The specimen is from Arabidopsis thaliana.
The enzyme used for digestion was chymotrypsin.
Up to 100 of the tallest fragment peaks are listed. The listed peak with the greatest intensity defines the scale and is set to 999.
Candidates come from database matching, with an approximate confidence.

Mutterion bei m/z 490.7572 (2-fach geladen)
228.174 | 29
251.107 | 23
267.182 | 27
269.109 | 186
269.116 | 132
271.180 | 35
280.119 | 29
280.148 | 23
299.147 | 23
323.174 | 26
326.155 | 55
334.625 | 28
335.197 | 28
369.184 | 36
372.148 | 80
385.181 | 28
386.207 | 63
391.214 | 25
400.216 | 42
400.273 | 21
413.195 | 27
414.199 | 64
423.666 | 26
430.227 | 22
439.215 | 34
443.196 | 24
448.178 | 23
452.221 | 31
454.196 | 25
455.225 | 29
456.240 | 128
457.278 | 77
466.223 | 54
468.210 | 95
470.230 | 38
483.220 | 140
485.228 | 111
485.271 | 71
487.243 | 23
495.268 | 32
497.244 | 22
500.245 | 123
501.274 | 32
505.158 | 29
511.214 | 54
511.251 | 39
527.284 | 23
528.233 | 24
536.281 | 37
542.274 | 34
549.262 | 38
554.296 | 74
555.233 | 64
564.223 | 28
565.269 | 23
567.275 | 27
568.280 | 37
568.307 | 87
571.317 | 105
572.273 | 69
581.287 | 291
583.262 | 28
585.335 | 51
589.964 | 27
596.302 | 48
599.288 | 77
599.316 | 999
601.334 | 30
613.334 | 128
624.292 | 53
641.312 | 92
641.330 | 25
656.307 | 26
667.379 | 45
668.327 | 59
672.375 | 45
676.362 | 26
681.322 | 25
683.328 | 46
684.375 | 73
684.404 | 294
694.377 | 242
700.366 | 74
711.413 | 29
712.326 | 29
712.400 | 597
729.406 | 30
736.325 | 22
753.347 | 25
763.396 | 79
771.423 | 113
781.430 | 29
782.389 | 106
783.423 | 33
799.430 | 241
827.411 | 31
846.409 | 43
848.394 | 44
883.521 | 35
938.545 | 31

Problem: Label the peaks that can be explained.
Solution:
| m/z | ion |
|---|---|
| 269.116 | y_2 |
| 567.275 | y_5 |
| 753.347 | y_7 |
| 228.174 | b_2 |
| 485.271 | b_5 |
| 599.316 | b_6 |
| 712.400 | b_7 |
| 799.430 | b_8 |
| 400.216 | b_8++ |
| 251.107 | y_2-H2O |
| 549.262 | y_5-H2O |
| 736.325 | y_7-NH3 |
| 267.182 | b_3-H2O |
| 694.377 | b_7-H2O |
| 781.430 | b_8-H2O |
| 782.389 | b_8-NH3 |
| 391.214 | b_8-H2O++ |
| 457.278 | a_5 |
| 571.317 | a_6 |
| 684.404 | a_7 |

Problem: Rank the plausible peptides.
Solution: VKGEANISY
Reliability: 99%
Other possibilities: none in contention

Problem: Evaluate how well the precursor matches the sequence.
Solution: Error +2.4 ppm vs. calculated m/z 490.7560.

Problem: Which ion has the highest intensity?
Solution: Ion b_6 is the peak at m/z 599.316: the first 6 residues (VKGEAN), charge 1+.

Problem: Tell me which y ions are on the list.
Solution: y2, y5 and y7.